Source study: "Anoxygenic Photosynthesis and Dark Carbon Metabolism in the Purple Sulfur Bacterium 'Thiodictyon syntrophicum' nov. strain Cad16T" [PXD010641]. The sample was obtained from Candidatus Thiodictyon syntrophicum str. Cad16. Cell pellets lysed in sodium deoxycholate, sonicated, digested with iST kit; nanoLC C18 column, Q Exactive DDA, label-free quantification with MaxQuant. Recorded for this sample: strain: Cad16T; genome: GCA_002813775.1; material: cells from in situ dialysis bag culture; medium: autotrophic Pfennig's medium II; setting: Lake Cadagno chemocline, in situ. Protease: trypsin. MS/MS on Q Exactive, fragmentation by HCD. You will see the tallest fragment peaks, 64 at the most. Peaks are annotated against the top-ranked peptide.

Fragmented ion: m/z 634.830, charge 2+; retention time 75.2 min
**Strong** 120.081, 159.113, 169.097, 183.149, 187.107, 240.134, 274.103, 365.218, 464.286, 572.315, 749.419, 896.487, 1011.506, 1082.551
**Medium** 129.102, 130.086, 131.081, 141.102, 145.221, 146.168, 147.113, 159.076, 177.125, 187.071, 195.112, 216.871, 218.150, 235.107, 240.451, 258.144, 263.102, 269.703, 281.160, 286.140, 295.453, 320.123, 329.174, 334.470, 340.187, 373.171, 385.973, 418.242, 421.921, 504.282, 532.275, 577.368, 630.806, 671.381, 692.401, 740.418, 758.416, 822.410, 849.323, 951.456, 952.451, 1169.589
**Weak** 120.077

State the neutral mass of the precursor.
With 1.00728 as the proton mass, (m/z − 1.00728) × 2 = 1267.645 Da.

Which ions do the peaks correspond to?
147.113 y1
218.150 y2
365.218 y3
464.286 y4
577.368 y5
692.401 y6
749.419 y7
896.487 y8
1011.506 y9
1082.551 y10
1169.589 y11
187.107 b2
258.144 b3
373.171 b4
129.102 y1-H2O
130.086 y1-NH3
169.097 b2-H2O
240.134 b3-H2O
159.113 a2
131.081 int SA-CO
159.076 int SA
187.071 int AD
235.107 int DF-CO
263.102 int DF
274.103 int SAD
286.140 int GDI
320.123 int DFG
120.081 imm(F)

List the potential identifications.
VSADFGDIVFAK [high]